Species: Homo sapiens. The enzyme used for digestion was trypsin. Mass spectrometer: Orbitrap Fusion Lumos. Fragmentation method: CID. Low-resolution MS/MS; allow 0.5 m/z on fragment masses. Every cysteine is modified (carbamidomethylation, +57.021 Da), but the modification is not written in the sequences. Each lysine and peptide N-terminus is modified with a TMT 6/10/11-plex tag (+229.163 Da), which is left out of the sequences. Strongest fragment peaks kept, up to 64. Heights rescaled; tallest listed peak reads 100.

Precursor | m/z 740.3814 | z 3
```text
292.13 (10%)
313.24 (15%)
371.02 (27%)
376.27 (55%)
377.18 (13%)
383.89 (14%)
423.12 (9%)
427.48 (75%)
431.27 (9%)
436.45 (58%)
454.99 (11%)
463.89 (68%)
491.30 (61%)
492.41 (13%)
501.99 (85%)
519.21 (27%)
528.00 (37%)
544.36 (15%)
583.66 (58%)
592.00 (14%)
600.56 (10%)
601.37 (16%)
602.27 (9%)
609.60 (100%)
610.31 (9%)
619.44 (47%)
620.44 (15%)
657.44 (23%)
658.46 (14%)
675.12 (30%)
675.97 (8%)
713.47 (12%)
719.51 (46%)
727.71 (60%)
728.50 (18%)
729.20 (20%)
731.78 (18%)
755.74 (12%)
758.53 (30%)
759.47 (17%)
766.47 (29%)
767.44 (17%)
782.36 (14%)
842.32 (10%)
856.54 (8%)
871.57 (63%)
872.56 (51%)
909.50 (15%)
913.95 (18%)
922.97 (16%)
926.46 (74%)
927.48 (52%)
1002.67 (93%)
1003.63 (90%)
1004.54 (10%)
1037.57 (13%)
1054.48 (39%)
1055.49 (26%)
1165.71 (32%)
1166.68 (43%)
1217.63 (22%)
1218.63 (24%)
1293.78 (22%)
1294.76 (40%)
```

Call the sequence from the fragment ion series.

The precursor has m/z 740.3814 and charge 3+, which gives a neutral mass of 2218.122 Da.

Reading the y ions from the C-terminus, with water plus a proton (19.018) as the start:
y1 376.27: +357.25 = K(+229.16)
y2 491.30: +115.03 = D
y3 619.44: +128.14 = Q
y4 766.47: +147.03 = a gap consistent with F, or M(+15.99)
y5 926.46: +159.99 = C(+57.02)
y6 1054.48: +128.02 = Q
y7 1217.63: +163.15 = Y
Mass difference, last y ion to MH+: 1001.50 = a gap, left open

b series from the N-terminal end, starting value H+ (1.007):
b2 431.27: +430.26 = maybe N + S, after taking off the terminal +229.16; order not shown
b3 544.36: +113.09 = L/I
b4 657.44: +113.08 = L/I
b5 758.53: +101.09 = T
b6 871.57: +113.04 = L/I
b7 1002.67: +131.10 = M
b8 1165.71: +163.04 = Y
b9 1293.78: +128.07 = Q

The steps fix {430.26}LLTLMYQC{147.03}QDK, where a mass stands for residues that they leave open. L stands for leucine or isoleucine, which have the same mass.

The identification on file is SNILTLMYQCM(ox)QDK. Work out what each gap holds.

(tmt)-SN weighs 430.238, for the gap of 430.26.
M(ox) weighs 147.035, for the gap of 147.03.
The whole peptide comes to 2218.120 Da, against 2218.122 measured.

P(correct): 99%
Matched peaks:
* 376.27 = y1+
* 491.30 = y2+
* 619.44 = y3+
* 766.47 = y4+
* 383.89 = y4++
* 926.46 = y5+
* 463.89 = y5++
* 1054.48 = y6+
* 528.00 = y6++
* 1217.63 = y7+
* 609.60 = y7++
* 675.12 = y8++
* 731.78 = y9++
* 782.36 = y10++
* 431.27 = b2+
* 544.36 = b3+
* 657.44 = b4+
* 758.53 = b5+
* 871.57 = b6+
* 1002.67 = b7+
* 501.99 = b7++
* 1165.71 = b8+
* 583.66 = b8++
* 1293.78 = b9+
* 727.71 = b10++
* 601.37 = y3-H2O+
* 377.18 = y1+ 13C
* 492.41 = y2+ 13C
* 620.44 = y3+ 13C
* 759.47 = b5+ 13C
* 767.44 = y4+ 13C
* 927.48 = y5+ 13C
* 1055.49 = y6+ 13C